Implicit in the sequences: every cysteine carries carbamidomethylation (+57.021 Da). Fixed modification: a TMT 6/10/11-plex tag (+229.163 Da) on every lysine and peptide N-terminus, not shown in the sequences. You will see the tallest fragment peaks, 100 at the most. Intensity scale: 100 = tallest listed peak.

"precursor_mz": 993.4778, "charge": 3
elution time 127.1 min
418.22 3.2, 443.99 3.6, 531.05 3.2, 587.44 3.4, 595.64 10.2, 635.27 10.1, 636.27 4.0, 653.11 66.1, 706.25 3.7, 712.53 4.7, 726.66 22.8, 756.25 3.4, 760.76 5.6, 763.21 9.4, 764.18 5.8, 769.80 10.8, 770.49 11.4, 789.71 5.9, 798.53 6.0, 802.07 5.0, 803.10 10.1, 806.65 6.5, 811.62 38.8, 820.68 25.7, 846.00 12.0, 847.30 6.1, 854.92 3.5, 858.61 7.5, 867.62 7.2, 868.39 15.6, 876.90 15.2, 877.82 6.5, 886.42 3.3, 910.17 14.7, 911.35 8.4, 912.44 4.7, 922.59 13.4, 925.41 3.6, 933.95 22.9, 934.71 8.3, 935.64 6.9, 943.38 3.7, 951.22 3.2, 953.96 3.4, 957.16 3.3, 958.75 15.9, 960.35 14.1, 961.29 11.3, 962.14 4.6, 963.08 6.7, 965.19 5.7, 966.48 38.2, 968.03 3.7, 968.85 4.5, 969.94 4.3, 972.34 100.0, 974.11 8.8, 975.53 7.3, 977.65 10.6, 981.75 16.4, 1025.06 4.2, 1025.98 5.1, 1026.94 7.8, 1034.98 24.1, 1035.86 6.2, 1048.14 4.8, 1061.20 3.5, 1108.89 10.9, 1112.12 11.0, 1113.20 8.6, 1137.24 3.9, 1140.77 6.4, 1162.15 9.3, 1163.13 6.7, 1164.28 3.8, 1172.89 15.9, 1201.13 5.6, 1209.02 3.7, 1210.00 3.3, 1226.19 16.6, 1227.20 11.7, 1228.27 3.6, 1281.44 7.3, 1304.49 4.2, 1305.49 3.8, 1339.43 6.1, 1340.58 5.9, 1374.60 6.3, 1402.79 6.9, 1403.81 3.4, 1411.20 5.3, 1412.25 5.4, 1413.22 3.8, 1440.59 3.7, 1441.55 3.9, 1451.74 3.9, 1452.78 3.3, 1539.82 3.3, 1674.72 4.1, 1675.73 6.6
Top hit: KLWSSEDFSTLNSDM(ox)GAGCWGR (confidence 0.99)
Modifications: oxidation on M15
Theoretical neutral mass: 2977.4104 Da
Error: +0.4 ppm
Matched intensity: 42%
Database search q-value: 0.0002
Precursor neutral mass: 2977.412 Da
Interpreted peaks: 595.64 is b6++; 635.27 is y5; 636.27 is y5 iso1; 653.11 is b7++; 706.25 is y6; 726.66 is b8++; 763.21 is y7; 769.80 is b9++; 820.68 is b10++; 868.39 is b3-H2O or b11-NH3++; 876.90 is b11++; 886.42 is b3; 910.17 is y8; 911.35 is y8 iso1; 933.95 is b12++; 960.35 is y17++; 977.65 is b13++; 1025.06 is y9; 1034.98 is b14++; 1108.89 is b15++; 1112.12 is y10; 1113.20 is y10 iso1; 1172.89 is b17++; 1201.13 is b18++; 1226.19 is y11; 1227.20 is y11 iso1; 1304.49 is b7; 1305.49 is b7 iso1; 1339.43 is y12; 1340.58 is y12 iso1; 1440.59 is y13; 1441.55 is y13 iso1; 1451.74 is b8; 1452.78 is b8 iso1

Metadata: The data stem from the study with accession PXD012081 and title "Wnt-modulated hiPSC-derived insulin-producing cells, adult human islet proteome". Taxon: Homo sapiens. Conditions of this sample: run type: fraction series; material: hiPSC-derived pancreatic endocrine cells and adult pancreatic islets (mixed in TMT pool); extract: basic pH reversed-phase peptide fraction. The sample was digested using trypsin. Fragmentation: CID; instrument: Orbitrap Fusion. The fragment scans are low resolution (about ±0.5 m/z).